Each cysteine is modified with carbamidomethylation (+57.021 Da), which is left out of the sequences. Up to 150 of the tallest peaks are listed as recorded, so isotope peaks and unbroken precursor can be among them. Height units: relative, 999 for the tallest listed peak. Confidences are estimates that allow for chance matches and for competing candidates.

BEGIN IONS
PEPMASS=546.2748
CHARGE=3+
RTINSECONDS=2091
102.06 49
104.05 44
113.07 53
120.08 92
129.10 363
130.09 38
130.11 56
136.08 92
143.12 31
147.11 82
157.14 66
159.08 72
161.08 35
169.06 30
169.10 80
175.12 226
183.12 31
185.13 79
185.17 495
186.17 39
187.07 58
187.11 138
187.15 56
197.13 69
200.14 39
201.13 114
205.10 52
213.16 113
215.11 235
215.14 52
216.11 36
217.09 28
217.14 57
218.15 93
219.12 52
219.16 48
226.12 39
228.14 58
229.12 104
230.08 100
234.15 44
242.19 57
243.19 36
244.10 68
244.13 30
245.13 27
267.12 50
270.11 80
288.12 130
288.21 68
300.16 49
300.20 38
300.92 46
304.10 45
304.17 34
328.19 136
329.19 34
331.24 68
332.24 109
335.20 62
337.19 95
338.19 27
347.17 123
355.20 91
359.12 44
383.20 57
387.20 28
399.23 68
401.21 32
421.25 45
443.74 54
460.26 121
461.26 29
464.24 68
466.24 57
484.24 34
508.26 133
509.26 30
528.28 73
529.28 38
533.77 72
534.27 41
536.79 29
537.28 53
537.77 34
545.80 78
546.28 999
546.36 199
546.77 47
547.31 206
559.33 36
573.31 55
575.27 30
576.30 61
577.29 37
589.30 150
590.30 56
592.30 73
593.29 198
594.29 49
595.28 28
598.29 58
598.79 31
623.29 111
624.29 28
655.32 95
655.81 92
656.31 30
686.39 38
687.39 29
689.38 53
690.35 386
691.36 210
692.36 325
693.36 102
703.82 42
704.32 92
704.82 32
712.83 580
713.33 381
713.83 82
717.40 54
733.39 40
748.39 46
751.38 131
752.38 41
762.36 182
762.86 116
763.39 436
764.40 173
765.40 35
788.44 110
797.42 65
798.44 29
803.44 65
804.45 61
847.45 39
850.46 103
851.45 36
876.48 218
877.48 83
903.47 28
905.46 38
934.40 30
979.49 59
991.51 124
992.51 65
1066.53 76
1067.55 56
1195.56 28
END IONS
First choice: IVN[+0.9840]NESEVKDGFER, 98%
Mods: deamidation on N3; Monoisotopic mass: 1635.7740 Da; Mass error: +17.4 ppm; Share of listed intensity explained: 28%; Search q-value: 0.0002
Peak identities:
- 175.12: y1
- 304.17: y2
- 226.12: y3 2+
- 508.26: y4
- 623.29: y5
- 751.38: y6
- 850.46: y7
- 1066.53: y9
- 533.77: y9 2+
- 598.29: y10 2+
- 655.32: y11 2+
- 712.83: y12 2+
- 762.36: y13 2+
- 213.16: b2
- 328.19: b3
- 703.82: y12-H2O 2+
- 704.32: y12-NH3 2+
- 185.17: a2
- 300.20: a3
- 359.12: internal N[+0.9840]NE
- 102.06: imm. E
- 120.08: imm. F
- 186.17: a2 13C
- 329.19: b3 13C
- 509.26: y4 13C
- 534.27: y9 2+ 13C
- 598.79: y10 2+ 13C
- 624.29: y5 13C
- 655.81: y11 2+ 13C
- 704.82: y12-NH3 2+ 13C
- 713.33: y12 2+ 13C
- 713.83: y12 2+ 13C2
- 752.38: y6 13C
- 762.86: y13 2+ 13C
- 1067.55: y9 13C

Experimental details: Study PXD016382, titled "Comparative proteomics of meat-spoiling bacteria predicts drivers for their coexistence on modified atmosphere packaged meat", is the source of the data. The sample: material: bacterial cells; medium: meat simulation medium; time: exponential growth phase. Digestion enzyme: trypsin. Mass spectrometer Q Exactive HF-X, fragmentation HCD.